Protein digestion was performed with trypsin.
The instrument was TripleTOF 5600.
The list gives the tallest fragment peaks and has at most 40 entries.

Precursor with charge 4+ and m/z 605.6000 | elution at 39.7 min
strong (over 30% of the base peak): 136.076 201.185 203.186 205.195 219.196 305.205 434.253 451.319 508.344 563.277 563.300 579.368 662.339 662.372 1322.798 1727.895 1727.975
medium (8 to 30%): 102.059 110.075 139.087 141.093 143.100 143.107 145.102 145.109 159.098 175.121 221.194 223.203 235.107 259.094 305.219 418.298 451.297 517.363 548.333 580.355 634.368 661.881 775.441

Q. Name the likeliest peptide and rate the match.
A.
#1 (itraq8)-EEVLK(itraq8)DFEELAGK(itraq8), probability 99%

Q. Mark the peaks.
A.
451.319 → y1
508.344 → y2
579.368 → y3
434.253 → b1
563.300 → b2
662.372 → b3
775.441 → b4
1322.798 → b6
661.881 → b6^2
634.368 → a3

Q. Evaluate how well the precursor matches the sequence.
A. Expected m/z 605.6016; deviation -2.7 ppm.

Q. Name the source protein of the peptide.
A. THUMP domain-containing protein (THUMPD3, A0ABI7VYF3), residues 112 to 124.

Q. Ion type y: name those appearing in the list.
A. y1, y2 and y3.